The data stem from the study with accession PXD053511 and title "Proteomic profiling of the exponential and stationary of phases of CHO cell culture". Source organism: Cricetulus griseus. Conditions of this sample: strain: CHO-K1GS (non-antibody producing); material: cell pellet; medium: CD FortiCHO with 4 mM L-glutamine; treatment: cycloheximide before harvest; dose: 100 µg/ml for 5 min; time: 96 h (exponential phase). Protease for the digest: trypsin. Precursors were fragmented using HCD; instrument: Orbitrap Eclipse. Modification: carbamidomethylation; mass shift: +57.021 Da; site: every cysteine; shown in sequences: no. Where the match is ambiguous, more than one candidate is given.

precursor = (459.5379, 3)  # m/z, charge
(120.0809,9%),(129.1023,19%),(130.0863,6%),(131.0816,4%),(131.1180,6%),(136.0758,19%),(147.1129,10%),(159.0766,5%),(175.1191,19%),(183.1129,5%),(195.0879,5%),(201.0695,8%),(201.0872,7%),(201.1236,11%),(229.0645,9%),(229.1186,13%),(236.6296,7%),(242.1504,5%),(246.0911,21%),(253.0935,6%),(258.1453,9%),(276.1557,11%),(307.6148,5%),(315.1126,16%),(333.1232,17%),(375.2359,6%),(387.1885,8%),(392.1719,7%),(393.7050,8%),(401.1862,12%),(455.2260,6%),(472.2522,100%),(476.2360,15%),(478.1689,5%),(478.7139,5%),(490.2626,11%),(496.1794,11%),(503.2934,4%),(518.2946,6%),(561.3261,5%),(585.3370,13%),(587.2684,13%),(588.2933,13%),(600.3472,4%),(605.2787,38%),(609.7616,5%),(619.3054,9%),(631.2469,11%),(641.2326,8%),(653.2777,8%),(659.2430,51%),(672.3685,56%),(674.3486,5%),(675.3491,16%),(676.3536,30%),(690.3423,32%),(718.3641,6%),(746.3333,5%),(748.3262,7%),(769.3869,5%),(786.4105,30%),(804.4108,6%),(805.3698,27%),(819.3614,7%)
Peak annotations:
129.1023,y(1)-H2O
130.0863,y(1)-NH3
136.0758,imm. Y
147.1129,y(1)
195.0879,b(2)
258.1453,y(2)-H2O
276.1557,y(2)
387.1885,y(3)-H2O
476.2360,y(4)
478.1689,b(5)-H2O
496.1794,b(5)
587.2684,y(5)-H2O
605.2787,y(5)
631.2469,a(6)
641.2326,b(6)-H2O
659.2430,b(6)
718.3641,y(6)
Top candidate: GHGEDYIEAEEK [99%]
Modified residues: none
Elemental formula: C58H85N15O24
Calculated mass: 1375.5892 Da
Error: +1.9 ppm
Intensity explained: 28%
Neutral mass: 1375.592 Da
Order not fixed by the main ion series: G1-H2, G3-D5, A9-E10
Likely also present: MNSLPAER/2 at m/z 459.23, with y(1) 175.1191, b(2) 246.0911, b(3) 333.1232, y(4) 472.2522, y(5) 585.3370, y(6) 672.3685, y(7) 786.4105